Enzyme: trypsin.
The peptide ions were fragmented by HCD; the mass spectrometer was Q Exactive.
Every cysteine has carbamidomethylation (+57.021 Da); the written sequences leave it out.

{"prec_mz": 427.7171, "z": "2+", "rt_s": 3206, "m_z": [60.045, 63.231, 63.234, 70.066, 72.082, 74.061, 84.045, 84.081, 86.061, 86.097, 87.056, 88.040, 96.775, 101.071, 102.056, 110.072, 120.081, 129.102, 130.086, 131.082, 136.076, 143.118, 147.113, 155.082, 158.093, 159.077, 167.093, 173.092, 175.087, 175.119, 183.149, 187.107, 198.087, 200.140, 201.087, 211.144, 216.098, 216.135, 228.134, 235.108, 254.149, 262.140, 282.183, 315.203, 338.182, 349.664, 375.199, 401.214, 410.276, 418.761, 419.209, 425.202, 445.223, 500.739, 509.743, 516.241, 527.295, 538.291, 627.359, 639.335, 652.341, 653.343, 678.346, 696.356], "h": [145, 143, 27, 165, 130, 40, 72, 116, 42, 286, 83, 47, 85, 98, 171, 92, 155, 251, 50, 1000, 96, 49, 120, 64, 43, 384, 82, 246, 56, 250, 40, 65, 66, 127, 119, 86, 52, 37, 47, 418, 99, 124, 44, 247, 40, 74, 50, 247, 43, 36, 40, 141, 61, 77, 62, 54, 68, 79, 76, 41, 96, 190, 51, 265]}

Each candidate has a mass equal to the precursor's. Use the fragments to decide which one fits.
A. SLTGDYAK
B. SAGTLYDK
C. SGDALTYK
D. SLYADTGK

Candidate B: SAGTLYDK. In terms of matched b and y ions, the counts are 1 for A, 8 for B, 1 for C and 1 for D.

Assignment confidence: 99%
Explained peaks: {"a1": 60.045, "imm(T)": 74.061, "imm(K-NH3)": 84.081, "imm(L/I)": 86.097, "imm(D)": 88.040, "y1-H2O": 129.102, "y1-NH3": 130.086, "a2": 131.082, "imm(Y)": 136.076, "y1": 147.113, "b2": 159.077, "b3-H2O": 198.087, "b3": 216.098, "y2": 262.140, "y7-H2O(2+)": 375.199, "y3": 425.202, "y4": 538.291, "y5": 639.335, "y6-H2O": 678.346, "y6": 696.356}